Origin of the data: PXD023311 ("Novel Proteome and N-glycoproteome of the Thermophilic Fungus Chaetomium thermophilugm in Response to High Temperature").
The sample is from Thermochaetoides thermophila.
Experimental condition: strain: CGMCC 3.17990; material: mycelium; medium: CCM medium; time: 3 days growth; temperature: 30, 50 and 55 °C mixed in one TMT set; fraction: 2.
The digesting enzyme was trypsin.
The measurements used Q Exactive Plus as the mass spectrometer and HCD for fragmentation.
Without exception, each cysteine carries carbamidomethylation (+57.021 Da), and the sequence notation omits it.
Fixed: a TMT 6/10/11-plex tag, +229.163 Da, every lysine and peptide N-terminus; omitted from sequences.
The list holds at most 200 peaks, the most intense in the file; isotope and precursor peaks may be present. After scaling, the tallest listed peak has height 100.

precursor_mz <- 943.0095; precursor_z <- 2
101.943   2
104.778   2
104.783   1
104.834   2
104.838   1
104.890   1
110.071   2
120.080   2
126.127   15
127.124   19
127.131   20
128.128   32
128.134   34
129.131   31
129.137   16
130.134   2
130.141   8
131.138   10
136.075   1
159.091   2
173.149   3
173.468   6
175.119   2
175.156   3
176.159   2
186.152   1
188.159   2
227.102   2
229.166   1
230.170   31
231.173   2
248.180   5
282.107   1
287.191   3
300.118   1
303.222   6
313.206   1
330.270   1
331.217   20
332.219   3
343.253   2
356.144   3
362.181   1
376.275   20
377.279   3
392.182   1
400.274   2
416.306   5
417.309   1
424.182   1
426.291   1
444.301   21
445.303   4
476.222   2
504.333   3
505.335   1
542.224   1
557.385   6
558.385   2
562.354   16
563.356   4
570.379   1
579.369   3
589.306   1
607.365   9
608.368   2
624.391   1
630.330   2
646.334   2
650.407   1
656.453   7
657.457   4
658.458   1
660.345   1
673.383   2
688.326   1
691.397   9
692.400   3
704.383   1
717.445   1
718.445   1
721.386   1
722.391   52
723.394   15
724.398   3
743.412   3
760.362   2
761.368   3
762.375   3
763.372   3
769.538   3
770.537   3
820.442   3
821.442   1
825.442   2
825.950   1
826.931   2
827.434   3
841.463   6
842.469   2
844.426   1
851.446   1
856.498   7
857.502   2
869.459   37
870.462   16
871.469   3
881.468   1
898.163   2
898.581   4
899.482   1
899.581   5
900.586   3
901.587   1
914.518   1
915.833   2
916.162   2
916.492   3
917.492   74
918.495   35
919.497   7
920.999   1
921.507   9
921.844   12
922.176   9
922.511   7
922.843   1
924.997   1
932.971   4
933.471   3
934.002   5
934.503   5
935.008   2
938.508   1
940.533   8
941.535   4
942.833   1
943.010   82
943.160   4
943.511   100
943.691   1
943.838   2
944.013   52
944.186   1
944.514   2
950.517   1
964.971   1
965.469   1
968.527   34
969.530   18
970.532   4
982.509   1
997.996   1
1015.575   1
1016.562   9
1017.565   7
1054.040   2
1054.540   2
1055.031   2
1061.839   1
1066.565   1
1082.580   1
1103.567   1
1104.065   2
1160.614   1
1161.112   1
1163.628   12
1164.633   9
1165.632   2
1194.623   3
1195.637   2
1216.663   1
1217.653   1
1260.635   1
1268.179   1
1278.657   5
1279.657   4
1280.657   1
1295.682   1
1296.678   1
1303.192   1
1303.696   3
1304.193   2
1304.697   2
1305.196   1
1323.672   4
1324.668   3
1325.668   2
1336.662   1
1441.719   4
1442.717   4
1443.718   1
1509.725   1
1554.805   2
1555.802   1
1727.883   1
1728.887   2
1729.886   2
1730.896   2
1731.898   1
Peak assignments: 376.275 -> y1 | 562.354 -> y2 | 691.397 -> y3 | 820.442 -> y4 | 917.492 -> y5 | 1016.562 -> y6 | 1163.628 -> y7 | 1278.657 -> y8 | 1441.719 -> y9 | 1554.805 -> y10 | 331.217 -> b1 | 444.301 -> b2 | 607.365 -> b3 | 722.391 -> b4 | 869.459 -> b5 | 968.527 -> b6 | 1194.623 -> b8 | 1323.672 -> b9 | 673.383 -> y3-18 | 899.482 -> y5-18 | 1260.635 -> y8-18 | 426.291 -> b2-18 | 704.383 -> b4-18 | 851.446 -> b5-18 | 950.517 -> b6-18 | 303.222 -> a1 | 416.306 -> a2 | 579.369 -> a3 | 841.463 -> a5 | 940.533 -> a6 | 934.002 -> prec-18^2+ | 943.010 -> prec^2+ | 227.102 -> PE internal | 356.144 -> PEE internal | 392.182 -> LYD internal | 542.224 -> PEEW internal | 120.080 -> Imm-F | 136.075 -> Imm-Y | 159.091 -> Imm-W | 230.170 -> cleaved tag | 126.127 -> reporter ion | 127.124 -> reporter ion | 127.131 -> reporter ion | 128.128 -> reporter ion | 128.134 -> reporter ion | 129.131 -> reporter ion | 129.137 -> reporter ion | 130.134 -> reporter ion | 130.141 -> reporter ion | 131.138 -> reporter ion | 231.173 -> cleaved tag isotope | 332.219 -> b1 isotope | 377.279 -> y1 isotope | 417.309 -> a2 isotope | 445.303 -> b2 isotope | 563.356 -> y2 isotope | 608.368 -> b3 isotope | 692.400 -> y3 isotope | 723.394 -> b4 isotope | 724.398 -> b4 2nd isotope | 821.442 -> y4 isotope | 842.469 -> a5 isotope | 870.462 -> b5 isotope | 871.469 -> b5 2nd isotope | 918.495 -> y5 isotope | 919.497 -> y5 2nd isotope | 934.503 -> prec-18^2+ isotope | 935.008 -> prec-18^2+ 2nd isotope | 941.535 -> a6 isotope | 943.511 -> prec^2+ isotope | 944.013 -> prec^2+ 2nd isotope | 944.514 -> prec^2+ 3rd isotope | 969.530 -> b6 isotope | 970.532 -> b6 2nd isotope | 1017.565 -> y6 isotope | 1164.633 -> y7 isotope | 1165.632 -> y7 2nd isotope | 1279.657 -> y8 isotope | 1280.657 -> y8 2nd isotope | 1324.668 -> b9 isotope | 1325.668 -> b9 2nd isotope | 1442.717 -> y9 isotope | 1443.718 -> y9 2nd isotope | 1555.802 -> y10 isotope
ID: TLYDFVPEEWK [very high, 99%]
Mods: only the fixed ones
Formula: C85[13C]8H135N15[15N]2O24
Matched intensity: 80%
Bond coverage: 10 of 10
Species: Chaetomium thermophilum
Neutral mass: 1884.004 Da